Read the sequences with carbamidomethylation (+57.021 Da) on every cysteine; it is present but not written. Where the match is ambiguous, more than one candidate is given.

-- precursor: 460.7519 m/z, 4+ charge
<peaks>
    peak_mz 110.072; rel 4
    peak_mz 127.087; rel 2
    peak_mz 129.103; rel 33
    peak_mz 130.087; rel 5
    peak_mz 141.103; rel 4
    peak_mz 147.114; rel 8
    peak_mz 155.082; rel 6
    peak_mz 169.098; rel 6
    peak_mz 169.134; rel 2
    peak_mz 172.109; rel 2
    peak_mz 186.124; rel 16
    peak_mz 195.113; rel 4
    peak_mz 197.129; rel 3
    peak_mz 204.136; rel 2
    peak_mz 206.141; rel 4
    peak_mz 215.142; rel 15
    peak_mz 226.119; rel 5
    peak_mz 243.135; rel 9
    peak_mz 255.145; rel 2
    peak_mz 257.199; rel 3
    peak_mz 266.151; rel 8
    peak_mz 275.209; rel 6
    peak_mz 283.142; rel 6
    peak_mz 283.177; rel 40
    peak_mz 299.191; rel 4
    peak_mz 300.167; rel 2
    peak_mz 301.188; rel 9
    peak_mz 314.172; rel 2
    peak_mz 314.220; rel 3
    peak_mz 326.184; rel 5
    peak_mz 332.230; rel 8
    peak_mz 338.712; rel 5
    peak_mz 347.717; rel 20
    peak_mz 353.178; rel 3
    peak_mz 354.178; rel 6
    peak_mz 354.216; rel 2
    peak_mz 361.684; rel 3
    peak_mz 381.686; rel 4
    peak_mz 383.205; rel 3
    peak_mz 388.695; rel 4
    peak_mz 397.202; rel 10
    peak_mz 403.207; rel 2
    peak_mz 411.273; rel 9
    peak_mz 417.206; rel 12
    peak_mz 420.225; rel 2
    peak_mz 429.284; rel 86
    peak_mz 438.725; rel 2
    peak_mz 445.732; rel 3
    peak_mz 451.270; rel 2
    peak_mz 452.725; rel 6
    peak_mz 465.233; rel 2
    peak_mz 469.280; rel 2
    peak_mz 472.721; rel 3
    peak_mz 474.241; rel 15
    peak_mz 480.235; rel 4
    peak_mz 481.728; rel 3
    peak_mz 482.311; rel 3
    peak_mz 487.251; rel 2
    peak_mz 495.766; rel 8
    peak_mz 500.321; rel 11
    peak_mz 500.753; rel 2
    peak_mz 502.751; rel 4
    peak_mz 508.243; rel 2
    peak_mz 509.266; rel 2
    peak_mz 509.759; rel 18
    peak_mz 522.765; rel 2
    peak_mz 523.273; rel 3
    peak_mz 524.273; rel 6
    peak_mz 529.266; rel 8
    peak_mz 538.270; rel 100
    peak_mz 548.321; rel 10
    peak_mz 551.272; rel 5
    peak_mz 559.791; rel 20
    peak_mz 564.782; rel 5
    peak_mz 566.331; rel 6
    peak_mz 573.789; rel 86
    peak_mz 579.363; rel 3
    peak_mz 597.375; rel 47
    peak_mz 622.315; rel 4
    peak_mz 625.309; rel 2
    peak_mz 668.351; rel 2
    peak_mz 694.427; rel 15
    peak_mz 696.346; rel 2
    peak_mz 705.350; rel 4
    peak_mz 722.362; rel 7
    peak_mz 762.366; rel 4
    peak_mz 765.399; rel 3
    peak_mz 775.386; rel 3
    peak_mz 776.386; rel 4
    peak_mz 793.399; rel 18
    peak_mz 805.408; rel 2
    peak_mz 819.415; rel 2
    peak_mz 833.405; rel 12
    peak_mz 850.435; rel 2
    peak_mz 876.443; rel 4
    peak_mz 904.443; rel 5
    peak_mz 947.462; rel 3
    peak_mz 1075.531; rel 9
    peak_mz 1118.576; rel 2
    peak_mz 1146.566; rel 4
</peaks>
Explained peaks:
147.114 → y1
275.209 → y2
332.230 → y3
429.284 → y4
500.321 → y5
597.375 → y6
299.191 → y6 2+
694.427 → y7
347.717 → y7 2+
243.135 → b2
314.172 → b3
226.119 → b4 2+
722.362 → b6
361.684 → b6 2+
793.399 → b7
397.202 → b7 2+
445.732 → b8 2+
474.241 → b9 2+
509.759 → b10 2+
1075.531 → b11
538.270 → b11 2+
1146.566 → b12
573.789 → b12 2+
622.315 → b13 2+
129.103 → y1-H2O
130.087 → y1-NH3
257.199 → y2-H2O
314.220 → y3-H2O
411.273 → y4-H2O
775.386 → b7-H2O
465.233 → b9-H2O 2+
500.753 → b10-H2O 2+
529.266 → b11-H2O 2+
564.782 → b12-H2O 2+
765.399 → a7
1118.576 → a12
127.087 → internal-PG-CO
141.103 → internal-AP-CO
155.082 → internal-PG
169.098 → internal-AP
186.124 → internal-GK
195.113 → internal-PP
266.151 → internal-APP
283.142 → internal-PGAG
283.177 → internal-PGK
354.178 → internal-PGAGA
354.216 → internal-APGK
420.225 → internal-PPAPG
451.270 → internal-PAPGK
480.235 → internal-AHRD
548.321 → internal-PPAPGK
110.072 → immonium H
Best hit: LEAHRDAPGAGAPPAPGKK - near certain
Molecular formula: C80H130N26O24; Bonds covered: 16 of 18; Species: Homo sapiens; Measured neutral mass: 1838.978 Da; Order not fixed by the main ion series: L1-E2, R5-D6

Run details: Organism of origin: Homo sapiens. Ion dissociation was performed by HCD.